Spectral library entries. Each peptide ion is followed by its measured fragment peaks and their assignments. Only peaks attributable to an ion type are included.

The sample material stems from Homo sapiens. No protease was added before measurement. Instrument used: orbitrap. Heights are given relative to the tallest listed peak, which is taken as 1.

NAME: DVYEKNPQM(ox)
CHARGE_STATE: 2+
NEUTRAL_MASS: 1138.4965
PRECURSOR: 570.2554
84.0446=0.032 "E-18 immonium"
84.0816=0.143 "K-17 immonium"
101.0708=0.030 "Q immonium"
136.0757=0.669 "Y immonium"
166.0533=0.229 "y(1)"
187.1081=1.000 "a(2)"
215.1028=0.195 "b(2)"
226.1186=0.063 "internal-PQ"
378.1657=0.060 "b(3)"
391.1631=0.343 "y(3)"
505.2055=0.074 "y(4)"
535.2488=0.076 "internal-YEKN"
633.3000=0.234 "y(5)"
762.3455=0.078 "y(6)"
925.4106=0.079 "y(7)"
Reliability: 0.99

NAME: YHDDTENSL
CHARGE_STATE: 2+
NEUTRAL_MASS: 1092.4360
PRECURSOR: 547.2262
84.0450=0.223 "E-18 immonium"
86.0972=1.000 "L/I immonium"
87.0558=0.289 "N immonium"
88.0395=0.030 "D immonium"
102.0557=0.322 "E immonium"
110.0713=0.236 "H immonium"
132.1022=0.608 "y(1)"
136.0758=0.176 "Y immonium"
174.0863=0.026 "internal-NS-28"
184.0719=0.044 "internal-NS-18"
201.1241=0.182 "y(2)-18"
202.0824=0.143 "internal-NS"
219.1341=0.494 "y(2)"
253.0924=0.041 "internal-HD"
273.1342=0.123 "a(2)"
301.1295=0.765 "b(2)"
315.1668=0.115 "y(3)-18"
316.1510=0.125 "y(3)-17"
398.1442=0.051 "b(3)-18"
416.1566=0.125 "b(3)"
531.1816=0.162 "b(4)"
614.2178=0.266 "b(5)-18"
632.2312=0.282 "b(5)"
743.2595=0.243 "b(6)-18"
761.2802=0.478 "b(6)"
857.3046=0.064 "b(7)-18"
875.3118=0.383 "b(7)"
944.3373=0.061 "b(8)-18"
945.3229=0.055 "b(8)-17"
962.3522=0.068 "b(8)"
Reliability: 0.99

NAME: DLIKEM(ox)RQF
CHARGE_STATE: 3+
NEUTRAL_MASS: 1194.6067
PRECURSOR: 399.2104
84.0817=0.146 "K-17 immonium"
86.0970=0.574 "L/I immonium"
88.0401=0.076 "a(1)"
120.0810=0.117 "F immonium"
166.0857=0.052 "y(1)"
201.1238=1.000 "a(2)"
229.1190=0.060 "b(2)"
242.1872=0.050 "internal-IK"
419.2002=0.024 "y(6)-17^2"
533.2844=0.058 "y(4)-64"
597.2812=0.059 "y(4)"
662.3268=0.301 "y(5)-64"
708.3080=0.015 "y(5)-18"
709.3007=0.014 "y(5)-17"
726.3239=0.303 "y(5)"
790.4188=0.137 "y(6)-64"
854.4232=0.287 "y(6)"
967.5035=0.183 "y(7)"
1195.6125=0.170 "prec"
Reliability: 0.99

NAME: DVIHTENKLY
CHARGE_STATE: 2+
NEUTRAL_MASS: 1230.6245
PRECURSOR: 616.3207
86.0962=1.000 "L/I immonium"
102.0556=0.031 "E immonium"
110.0718=0.562 "H immonium"
136.0759=0.217 "Y immonium"
182.0813=0.235 "y(1)"
187.1082=0.469 "a(2)"
215.1033=0.333 "b(2)"
239.1143=0.055 "internal-HT"
243.1451=0.031 "internal-NK"
244.0950=0.036 "internal-EN"
251.1497=0.107 "internal-IH"
295.1656=0.118 "y(2)"
452.7247=0.042 "y(7)^2"
465.2449=0.105 "b(4)"
525.7821=0.042 "b(9)^2"
548.2879=0.036 "b(5)-18"
566.2939=0.076 "b(5)"
695.3250=0.072 "b(6)"
809.3778=0.235 "b(7)"
904.4567=0.039 "y(7)"
920.4509=0.078 "b(8)-17"
937.4620=0.090 "b(8)"
Reliability: 0.99

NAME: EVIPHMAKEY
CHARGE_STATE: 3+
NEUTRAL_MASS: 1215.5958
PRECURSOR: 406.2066
84.0452=0.103 "E-18 immonium"
84.0817=0.046 "K-17 immonium"
86.0972=1.000 "L/I immonium"
102.0557=0.081 "a(1)"
110.0717=0.132 "H immonium"
136.0756=0.581 "Y immonium"
182.0816=0.143 "y(1)"
200.1392=0.038 "internal-AK"
201.1237=0.083 "a(2)"
207.1241=0.058 "internal-PH-28"
211.1082=0.037 "b(2)-18"
235.1194=0.333 "internal-PH"
269.1072=0.050 "internal-HM"
293.1128=0.094 "y(2)-18"
331.1809=0.040 "internal-MAK"
366.1588=0.044 "internal-PHM"
380.6762=0.016 "y(6)-18^2"
429.2035=0.016 "y(7)-18^2"
437.1966=0.037 "internal-PHMA"
438.2078=0.237 "y(7)^2"
460.2238=0.076 "internal-MAKE"
510.2573=0.073 "y(4)"
565.2922=0.028 "internal-PHMAK"
641.2957=0.117 "y(5)"
778.3594=0.372 "y(6)"
875.4136=0.014 "y(7)"
Reliability: 0.98